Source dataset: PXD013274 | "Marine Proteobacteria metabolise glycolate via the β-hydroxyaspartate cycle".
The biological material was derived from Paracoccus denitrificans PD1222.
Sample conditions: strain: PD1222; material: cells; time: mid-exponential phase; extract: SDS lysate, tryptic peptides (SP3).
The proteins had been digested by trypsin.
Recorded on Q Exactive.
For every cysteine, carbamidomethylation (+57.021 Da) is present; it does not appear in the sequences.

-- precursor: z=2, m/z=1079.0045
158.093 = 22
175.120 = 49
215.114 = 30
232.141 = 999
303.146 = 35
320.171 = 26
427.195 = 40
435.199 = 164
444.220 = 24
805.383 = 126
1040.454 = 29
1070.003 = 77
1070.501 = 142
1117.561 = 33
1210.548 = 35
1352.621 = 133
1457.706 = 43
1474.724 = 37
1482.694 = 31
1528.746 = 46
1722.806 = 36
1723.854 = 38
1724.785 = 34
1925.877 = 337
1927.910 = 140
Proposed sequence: YRDQLEAAGLSFSGMSPDGR [90%]
Mods: none
Calculated monoisotopic mass: 2155.9957 Da
Explained intensity: 86%
Bond coverage: 8 of 19
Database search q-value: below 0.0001
Protein's organism: Paracoccus denitrificans
Observed mass: 2155.994 Da
Stretches of unproven order: Y1-R2, Q4-E6, G9-L10, S11-S16, P17-D18
Peak labels: {"232.141": "y(2)", "1925.877": "b(18)", "435.199": "b(3)", "1070.501": "precursor-NH3++", "1352.621": "y(14)", "805.383": "b(6)", "1070.003": "precursor-H2O++", "175.120": "y(1)", "427.195": "y(4)-NH3", "1722.806": "y(17)", "303.146": "b(2)-NH3", "1210.548": "y(12)", "1117.561": "b(10)", "215.114": "y(2)-NH3", "1040.454": "y(10)", "320.171": "b(2)", "444.220": "y(4)", "158.093": "y(1)-NH3"}